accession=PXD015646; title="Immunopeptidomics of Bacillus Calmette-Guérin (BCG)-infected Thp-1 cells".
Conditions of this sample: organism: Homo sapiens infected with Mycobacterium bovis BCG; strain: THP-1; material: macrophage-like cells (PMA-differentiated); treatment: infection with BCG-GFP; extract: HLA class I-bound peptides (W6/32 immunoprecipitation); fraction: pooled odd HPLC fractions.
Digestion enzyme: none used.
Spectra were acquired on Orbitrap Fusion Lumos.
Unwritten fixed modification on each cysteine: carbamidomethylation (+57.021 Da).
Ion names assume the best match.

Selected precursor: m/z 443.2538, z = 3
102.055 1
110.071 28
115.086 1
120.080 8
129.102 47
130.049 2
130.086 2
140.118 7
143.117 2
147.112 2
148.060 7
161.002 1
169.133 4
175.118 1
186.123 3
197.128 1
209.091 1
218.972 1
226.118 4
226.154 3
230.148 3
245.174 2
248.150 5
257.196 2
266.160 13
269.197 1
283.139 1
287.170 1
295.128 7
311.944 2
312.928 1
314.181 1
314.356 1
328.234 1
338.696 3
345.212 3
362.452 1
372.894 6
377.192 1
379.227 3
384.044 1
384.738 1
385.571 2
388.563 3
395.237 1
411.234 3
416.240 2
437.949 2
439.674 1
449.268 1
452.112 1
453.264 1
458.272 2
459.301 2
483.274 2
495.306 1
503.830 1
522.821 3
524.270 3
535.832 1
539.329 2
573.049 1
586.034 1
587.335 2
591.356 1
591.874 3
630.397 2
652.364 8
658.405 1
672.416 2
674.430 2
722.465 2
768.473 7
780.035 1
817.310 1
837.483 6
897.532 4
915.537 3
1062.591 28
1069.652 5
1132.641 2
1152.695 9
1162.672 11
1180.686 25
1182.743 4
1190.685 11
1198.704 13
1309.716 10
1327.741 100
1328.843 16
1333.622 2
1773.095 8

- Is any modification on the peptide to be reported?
  No modification to report.

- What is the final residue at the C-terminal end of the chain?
  E = glutamate.

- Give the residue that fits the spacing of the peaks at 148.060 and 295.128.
  The spacing of 147.068 matches phenylalanine (F), whose residue mass is 147.068.

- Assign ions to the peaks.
  imm(E): 102.055
imm(H): 110.071
imm(F): 120.080
y1-H2O: 130.049
y1: 148.060
b2-H2O: 248.150
b2: 266.160
int PQG: 283.139
y2: 295.128
int QGK: 314.181
b6++: 338.696
int KPQG: 411.234
b8++: 453.264
y8++: 483.274
y4: 524.270
int PQGKK: 539.329
y10-NH3++: 587.335
y5: 652.364
y7: 837.483
y9: 1062.591
a10: 1152.695
b10-H2O: 1162.672
b10: 1180.686
y10: 1190.685
p: 1327.741

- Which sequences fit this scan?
  HKPQGKKTKFE
Estimated confidence: confident
Lower-ranked matches: nothing close

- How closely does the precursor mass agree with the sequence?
  Expected m/z 443.2542; deviation -0.9 ppm.

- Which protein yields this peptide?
  Nucleolin (NCL, P19338, Homo sapiens), residues 700 to 710.